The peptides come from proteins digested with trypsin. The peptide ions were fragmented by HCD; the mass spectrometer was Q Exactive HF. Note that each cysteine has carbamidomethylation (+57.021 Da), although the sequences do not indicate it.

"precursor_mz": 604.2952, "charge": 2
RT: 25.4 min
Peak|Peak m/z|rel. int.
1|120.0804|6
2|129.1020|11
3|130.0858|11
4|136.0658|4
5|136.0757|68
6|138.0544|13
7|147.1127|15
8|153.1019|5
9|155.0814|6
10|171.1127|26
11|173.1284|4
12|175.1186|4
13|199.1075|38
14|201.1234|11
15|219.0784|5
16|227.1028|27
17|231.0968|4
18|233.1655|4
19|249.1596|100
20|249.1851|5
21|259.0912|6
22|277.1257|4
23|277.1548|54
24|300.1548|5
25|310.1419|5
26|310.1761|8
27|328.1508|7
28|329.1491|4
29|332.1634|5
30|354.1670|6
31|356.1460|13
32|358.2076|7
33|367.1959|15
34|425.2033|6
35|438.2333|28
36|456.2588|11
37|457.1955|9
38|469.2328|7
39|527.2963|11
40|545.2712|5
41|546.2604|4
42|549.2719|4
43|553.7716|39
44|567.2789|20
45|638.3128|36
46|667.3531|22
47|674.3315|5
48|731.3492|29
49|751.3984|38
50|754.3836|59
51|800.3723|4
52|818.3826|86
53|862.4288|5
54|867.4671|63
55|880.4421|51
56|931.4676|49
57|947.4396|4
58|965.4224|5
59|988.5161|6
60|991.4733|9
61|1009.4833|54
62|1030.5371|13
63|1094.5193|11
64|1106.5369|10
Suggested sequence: TPEELAEAGYK
P(correct): 0.99
Also possible: nothing close
Elemental formula: C53H82N12O20; Monoisotopic mass: 1206.5768 Da; Precursor error: -0.8 ppm; Bonds covered: 10 of 10; Precursor neutral mass: 1206.576 Da
Explained peaks: 147.1127 is y1 | 310.1761 is y2 | 367.1959 is y3 | 438.2333 is y4 | 567.2789 is y5 | 638.3128 is y6 | 751.3984 is y7 | 880.4421 is y8 | 1009.4833 is y9 | 1106.5369 is y10 | 553.7716 is y10²⁺ | 199.1075 is b2 | 328.1508 is b3 | 457.1955 is b4 | 129.1020 is y1-H2O | 130.0858 is y1-NH3 | 549.2719 is y5-H2O | 862.4288 is y8-H2O | 991.4733 is y9-H2O | 310.1419 is b3-H2O | 171.1127 is a2 | 300.1548 is a3 | 227.1028 is internal PE | 231.0968 is internal EE-CO | 259.0912 is internal EE | 356.1460 is internal PEE | 469.2328 is internal PEEL | 136.0757 is immonium Y